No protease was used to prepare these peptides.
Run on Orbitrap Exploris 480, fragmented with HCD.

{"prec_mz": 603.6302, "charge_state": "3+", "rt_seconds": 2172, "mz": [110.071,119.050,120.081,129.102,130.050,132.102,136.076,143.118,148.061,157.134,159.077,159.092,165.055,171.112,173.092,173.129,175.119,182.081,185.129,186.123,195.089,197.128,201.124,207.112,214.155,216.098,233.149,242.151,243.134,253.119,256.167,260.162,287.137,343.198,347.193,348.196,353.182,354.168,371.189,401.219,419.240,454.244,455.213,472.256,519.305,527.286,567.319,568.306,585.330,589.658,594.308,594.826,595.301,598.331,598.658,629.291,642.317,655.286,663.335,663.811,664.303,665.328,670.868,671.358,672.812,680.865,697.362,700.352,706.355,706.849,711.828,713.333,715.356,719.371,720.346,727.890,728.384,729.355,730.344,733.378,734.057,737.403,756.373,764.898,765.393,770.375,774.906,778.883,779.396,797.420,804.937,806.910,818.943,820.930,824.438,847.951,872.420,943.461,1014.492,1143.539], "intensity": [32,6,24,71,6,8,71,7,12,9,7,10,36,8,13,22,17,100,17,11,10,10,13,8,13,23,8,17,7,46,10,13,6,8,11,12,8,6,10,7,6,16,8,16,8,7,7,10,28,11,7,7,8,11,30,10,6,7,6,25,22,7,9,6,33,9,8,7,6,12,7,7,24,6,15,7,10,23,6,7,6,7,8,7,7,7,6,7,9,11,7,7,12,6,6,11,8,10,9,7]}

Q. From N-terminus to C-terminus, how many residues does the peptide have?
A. 17 residues.

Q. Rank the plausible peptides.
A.
1) ATGNDRKEAAENSLVAY (almost certain)

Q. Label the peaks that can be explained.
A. 182.081: y1, 253.119: y2, 173.092: b2, 872.420: b8, 943.461: b9, 1014.492: b10, 1143.539: b11, 629.291: b12++, 672.812: b13++, 729.355: b14++, 778.883: b15++, 663.811: b13-H2O++, 664.303: b13-NH3++, 720.346: b14-H2O++, 770.375: b15-NH3++, 136.076: immonium Y

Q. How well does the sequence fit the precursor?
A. The calculated m/z is 603.6306, so the error is -0.7 ppm.